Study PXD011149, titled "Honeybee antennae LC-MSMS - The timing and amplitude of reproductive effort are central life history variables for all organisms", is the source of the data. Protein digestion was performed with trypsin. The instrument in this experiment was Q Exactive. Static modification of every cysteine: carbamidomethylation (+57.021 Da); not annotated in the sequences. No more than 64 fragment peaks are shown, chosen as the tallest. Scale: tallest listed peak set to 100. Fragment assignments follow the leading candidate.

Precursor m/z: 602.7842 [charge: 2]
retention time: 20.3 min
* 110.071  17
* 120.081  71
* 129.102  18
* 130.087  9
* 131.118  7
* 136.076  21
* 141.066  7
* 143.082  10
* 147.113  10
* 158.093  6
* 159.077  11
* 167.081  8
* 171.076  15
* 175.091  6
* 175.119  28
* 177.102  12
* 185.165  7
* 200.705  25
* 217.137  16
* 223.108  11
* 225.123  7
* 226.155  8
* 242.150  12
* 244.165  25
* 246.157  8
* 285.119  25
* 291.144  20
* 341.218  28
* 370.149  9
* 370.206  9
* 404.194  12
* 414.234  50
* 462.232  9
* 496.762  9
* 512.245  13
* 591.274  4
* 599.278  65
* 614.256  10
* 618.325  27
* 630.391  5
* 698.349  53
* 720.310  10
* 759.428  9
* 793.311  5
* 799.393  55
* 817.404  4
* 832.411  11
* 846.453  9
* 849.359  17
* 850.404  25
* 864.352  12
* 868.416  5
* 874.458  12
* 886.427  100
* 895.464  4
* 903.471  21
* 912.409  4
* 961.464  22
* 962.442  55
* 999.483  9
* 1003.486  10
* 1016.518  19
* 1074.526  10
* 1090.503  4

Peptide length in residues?
12 amino acid residues.

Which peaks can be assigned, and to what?
175.119  y_1 +R
512.245  y_4 +SSY
599.278  y_5 +S
698.349  y_6 +V
799.393  y_7 +T
886.427  y_8 +S
158.093  y_1-NH3
868.416  y_8-H2O
120.081  Imm-F
136.076  Imm-Y

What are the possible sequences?
GGGFSTVSSSYR
Reliability: almost certain, 99%

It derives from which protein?
Myosin heavy chain, muscle isoform X13 (LOC409843, A0A7M7IMM0), residues 646 to 657.

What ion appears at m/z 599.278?
The annotation at m/z 599.278 is y_5, which stands for the last 5 residues (SSSYR), charge 1+.

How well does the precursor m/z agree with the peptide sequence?
Referenced to the computed m/z of 602.7833, the error is +1.5 ppm.

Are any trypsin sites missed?
No missed cleavages.